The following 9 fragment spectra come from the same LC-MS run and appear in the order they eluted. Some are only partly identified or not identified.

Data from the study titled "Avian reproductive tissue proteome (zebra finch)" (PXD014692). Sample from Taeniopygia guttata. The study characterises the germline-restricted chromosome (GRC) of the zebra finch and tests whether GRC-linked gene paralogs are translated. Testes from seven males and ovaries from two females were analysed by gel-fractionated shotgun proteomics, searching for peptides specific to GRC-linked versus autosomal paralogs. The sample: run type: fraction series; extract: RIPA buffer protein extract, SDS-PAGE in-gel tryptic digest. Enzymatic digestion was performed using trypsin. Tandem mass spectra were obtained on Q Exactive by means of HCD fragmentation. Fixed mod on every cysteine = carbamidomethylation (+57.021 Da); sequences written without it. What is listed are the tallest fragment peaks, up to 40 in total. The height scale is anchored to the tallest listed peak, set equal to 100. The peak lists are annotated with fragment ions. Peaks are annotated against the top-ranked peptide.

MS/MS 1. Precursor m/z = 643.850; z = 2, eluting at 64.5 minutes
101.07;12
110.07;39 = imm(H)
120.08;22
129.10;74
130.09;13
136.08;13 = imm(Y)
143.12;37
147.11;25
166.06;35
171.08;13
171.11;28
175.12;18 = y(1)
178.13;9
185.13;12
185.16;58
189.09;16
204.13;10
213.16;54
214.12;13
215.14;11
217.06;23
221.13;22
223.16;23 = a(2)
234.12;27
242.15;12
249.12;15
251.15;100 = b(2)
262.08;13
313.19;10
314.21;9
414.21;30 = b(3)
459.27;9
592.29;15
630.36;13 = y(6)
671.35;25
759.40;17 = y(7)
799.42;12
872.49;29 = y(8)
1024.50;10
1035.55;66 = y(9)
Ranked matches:
1) LHYLETPSGLR selected as M+1 (0.99)
Order not shown by the fragments: L1-H2, T6-L10

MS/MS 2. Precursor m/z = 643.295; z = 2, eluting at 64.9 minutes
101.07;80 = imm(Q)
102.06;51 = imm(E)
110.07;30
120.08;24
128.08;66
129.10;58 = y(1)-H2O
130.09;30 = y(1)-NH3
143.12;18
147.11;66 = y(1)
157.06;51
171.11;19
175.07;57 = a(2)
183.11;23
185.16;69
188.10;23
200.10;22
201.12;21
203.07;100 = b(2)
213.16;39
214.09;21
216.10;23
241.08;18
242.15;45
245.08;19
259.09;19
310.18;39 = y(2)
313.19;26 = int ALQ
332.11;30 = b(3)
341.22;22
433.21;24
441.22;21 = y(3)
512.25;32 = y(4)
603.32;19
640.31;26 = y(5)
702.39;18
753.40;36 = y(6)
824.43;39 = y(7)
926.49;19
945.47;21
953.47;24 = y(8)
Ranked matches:
1) SDEEALQAMYK selected as M+1 (0.99)
Order not shown by the fragments: S1-D2

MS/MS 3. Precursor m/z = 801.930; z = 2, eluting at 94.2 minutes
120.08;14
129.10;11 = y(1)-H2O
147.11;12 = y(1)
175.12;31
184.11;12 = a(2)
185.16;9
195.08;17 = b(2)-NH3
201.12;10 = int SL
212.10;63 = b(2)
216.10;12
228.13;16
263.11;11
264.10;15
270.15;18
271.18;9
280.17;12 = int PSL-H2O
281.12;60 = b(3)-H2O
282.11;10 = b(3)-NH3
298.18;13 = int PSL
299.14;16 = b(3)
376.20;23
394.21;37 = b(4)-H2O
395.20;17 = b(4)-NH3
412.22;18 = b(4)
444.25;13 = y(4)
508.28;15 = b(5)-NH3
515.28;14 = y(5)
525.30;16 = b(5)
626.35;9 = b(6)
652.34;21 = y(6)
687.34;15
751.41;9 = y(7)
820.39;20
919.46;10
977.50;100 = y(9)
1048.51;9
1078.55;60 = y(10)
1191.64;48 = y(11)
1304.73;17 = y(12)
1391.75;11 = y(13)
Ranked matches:
1) NPSLLTPEVHASLD(-18.01)K (0.70)
2) NPSLLTPEVHAS(-18.01)LDK (0.20)
Positional isomers that this scan does not fully resolve.

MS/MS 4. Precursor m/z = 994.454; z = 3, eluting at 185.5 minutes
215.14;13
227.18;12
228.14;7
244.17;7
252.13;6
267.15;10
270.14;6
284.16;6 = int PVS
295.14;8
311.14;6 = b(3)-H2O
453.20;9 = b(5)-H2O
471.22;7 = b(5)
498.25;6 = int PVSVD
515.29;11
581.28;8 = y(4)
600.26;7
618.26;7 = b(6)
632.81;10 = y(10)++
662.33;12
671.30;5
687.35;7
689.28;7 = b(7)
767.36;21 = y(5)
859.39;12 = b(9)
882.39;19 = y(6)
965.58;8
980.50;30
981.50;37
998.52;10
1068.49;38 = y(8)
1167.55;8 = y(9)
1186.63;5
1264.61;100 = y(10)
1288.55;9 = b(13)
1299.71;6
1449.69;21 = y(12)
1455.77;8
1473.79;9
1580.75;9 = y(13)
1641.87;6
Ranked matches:
1) EAQAAM(+15.99)AGLN(+0.98)GQELMGQPVSVDWCFVR (0.85)
2) EAQAAM(+15.99)AGLNGQ(+0.98)ELMGQPVSVDWCFVR (0.05)
Order not shown by the fragments: E1-A5, G8-L9, N10-E13, G16-Q17, S20-V21, C24-R27

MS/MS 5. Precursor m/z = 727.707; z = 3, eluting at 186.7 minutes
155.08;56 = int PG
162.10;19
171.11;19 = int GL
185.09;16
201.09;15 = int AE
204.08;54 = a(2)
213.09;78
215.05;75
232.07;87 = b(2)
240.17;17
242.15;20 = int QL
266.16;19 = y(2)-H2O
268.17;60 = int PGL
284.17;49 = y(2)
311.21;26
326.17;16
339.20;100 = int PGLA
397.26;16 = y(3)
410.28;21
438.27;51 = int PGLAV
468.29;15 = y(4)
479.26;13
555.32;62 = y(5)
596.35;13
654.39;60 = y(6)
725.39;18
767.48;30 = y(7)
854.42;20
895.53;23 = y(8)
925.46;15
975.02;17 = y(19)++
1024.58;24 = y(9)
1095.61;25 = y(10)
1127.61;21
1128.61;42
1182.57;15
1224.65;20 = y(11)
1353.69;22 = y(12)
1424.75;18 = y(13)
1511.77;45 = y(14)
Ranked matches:
1) ACPGLAVSAEEAEQLVSALHK selected as M+1 (0.99)
Order not shown by the fragments: A1-C2, P3-V7, H20-K21

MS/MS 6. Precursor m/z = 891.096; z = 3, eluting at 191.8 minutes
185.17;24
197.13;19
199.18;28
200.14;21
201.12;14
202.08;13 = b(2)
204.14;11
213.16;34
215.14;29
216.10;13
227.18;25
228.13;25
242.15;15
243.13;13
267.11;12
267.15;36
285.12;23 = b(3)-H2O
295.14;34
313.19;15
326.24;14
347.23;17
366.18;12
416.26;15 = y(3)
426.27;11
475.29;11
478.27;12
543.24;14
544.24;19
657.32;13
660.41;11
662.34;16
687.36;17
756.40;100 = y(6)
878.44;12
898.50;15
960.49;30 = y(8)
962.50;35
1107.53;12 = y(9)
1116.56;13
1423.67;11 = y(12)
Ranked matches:
1) NSTLTEFVQN(+0.98)LSQTM(+15.99)GFPQDQIR (0.40)
2) NSTLTEFVQNLSQTM(+15.99)GFPQDQIR selected as M+1 (0.35)
3) NSTLTEFVQ(+0.98)NLSQTM(+15.99)GFPQDQIR (0.15)
Either deamidation, or the instrument picked a heavier isotope.

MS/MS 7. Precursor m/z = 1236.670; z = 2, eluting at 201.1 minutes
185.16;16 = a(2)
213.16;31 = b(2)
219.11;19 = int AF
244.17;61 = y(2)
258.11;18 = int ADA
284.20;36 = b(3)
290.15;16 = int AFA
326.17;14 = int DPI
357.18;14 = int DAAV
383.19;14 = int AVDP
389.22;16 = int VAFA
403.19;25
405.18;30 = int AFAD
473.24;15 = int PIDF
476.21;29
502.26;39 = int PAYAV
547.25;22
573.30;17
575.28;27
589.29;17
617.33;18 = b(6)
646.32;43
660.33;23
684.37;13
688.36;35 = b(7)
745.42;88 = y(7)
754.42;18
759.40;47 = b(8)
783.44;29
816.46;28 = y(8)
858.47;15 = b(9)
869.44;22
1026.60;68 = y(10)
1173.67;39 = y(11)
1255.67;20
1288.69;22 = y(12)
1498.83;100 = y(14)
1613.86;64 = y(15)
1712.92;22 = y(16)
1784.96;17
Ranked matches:
1) IVAFADAAVDPIDFPIAPAYAVPK selected as M+1 (0.99)
Order not shown by the fragments: I1-V2, F4-D6, P11-I12, P15-I16, P18-V22, P23-K24

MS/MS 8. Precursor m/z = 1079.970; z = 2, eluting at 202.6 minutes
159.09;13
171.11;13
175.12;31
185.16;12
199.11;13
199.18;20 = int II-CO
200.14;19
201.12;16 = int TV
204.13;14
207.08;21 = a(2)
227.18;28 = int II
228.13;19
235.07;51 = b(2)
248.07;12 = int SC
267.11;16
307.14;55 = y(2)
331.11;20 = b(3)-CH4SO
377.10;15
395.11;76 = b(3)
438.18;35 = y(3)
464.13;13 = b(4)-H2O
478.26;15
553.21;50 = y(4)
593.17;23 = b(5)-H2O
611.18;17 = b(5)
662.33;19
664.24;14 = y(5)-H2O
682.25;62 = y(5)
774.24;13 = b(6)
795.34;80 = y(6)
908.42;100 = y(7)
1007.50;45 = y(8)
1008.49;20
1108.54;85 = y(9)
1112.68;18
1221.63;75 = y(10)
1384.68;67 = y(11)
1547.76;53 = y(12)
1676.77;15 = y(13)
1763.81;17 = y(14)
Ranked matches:
1) M(+15.99)SCSEYYLTVIIEDMCK selected as M+1 (0.99)
Order not shown by the fragments: M1-S2, C16-K17

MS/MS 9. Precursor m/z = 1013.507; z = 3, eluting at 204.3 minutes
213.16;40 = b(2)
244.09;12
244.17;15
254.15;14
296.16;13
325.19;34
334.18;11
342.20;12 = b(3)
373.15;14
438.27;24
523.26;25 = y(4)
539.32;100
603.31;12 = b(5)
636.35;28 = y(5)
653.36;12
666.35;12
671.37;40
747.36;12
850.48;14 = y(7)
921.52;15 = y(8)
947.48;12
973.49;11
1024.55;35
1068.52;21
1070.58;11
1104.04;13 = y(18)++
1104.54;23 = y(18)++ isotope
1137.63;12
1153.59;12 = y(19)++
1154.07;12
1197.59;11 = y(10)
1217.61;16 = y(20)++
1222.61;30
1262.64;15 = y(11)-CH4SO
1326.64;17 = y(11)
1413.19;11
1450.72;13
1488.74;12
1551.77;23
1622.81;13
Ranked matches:
1) IVENFQVFDFELTKEEM(+15.99)ATILSFNR selected as M+2 (0.85)
Order not shown by the fragments: I1-V2, N4-F5, F8-K14, E16-M17, T19-I20, S22-R25